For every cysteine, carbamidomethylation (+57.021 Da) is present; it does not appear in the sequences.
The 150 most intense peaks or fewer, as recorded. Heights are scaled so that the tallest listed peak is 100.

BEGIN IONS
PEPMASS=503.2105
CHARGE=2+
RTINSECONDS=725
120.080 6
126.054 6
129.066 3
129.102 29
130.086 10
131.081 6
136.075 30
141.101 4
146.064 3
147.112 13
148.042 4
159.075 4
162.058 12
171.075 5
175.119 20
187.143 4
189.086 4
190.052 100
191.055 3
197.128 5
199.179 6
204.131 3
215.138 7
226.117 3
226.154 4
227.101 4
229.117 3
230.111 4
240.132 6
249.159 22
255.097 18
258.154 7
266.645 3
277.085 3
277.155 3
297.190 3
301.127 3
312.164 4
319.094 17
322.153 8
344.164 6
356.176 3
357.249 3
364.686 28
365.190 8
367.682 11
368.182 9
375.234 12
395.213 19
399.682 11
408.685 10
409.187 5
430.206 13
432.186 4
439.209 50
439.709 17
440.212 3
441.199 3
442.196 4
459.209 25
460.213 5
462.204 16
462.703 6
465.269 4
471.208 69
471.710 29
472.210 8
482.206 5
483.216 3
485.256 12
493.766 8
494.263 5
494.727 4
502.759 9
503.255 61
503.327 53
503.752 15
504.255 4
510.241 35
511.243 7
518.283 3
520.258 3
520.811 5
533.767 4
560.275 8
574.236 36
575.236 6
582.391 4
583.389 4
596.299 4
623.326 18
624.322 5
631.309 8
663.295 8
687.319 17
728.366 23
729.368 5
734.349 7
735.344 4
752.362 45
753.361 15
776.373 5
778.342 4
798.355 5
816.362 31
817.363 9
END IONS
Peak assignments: 175.119: y1, 322.153: y2, 459.209: y3, 574.236: y4, 687.319: y5, 344.164: y5++, 816.362: y6, 408.685: y6++, 190.052: b1, 319.094: b2, 258.154: y2-CH4SO, 395.213: y3-CH4SO, 441.199: y3-H2O, 510.241: y4-CH4SO, 623.326: y5-CH4SO, 312.164: y5-CH4SO++, 752.362: y6-CH4SO, 798.355: y6-H2O, 399.682: y6-H2O++, 255.097: b2-CH4SO, 368.182: b3-CH4SO, 162.058: a1, 471.208: parent-CH4SO++, 191.055: b1 13C, 409.187: y6++ 13C, 460.213: y3 13C, 471.710: parent-CH4SO++ 13C, 472.210: parent-CH4SO++ 13C2, 511.243: y4-CH4SO 13C, 575.236: y4 13C, 753.361: y6-CH4SO 13C, 817.363: y6 13C
Leading candidate: [+42.0106]-M[+15.9949]EIDHM[+15.9949]R
ID confidence: almost certain
Modified residues: acetylation on the N-terminus, oxidation on M1 and oxidation on M6; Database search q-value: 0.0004; Taxon: Caenorhabditis elegans; Neutral mass: 1004.406 Da

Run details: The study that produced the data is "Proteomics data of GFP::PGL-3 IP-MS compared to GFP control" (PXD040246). The material is from Caenorhabditis elegans. Sample details: material: embryos; treatment: heat stress (26 °C); extract: GFP-Trap immunoprecipitation. The proteins had been digested by trypsin. Mass spectrometer Orbitrap Exploris 480, fragmentation HCD.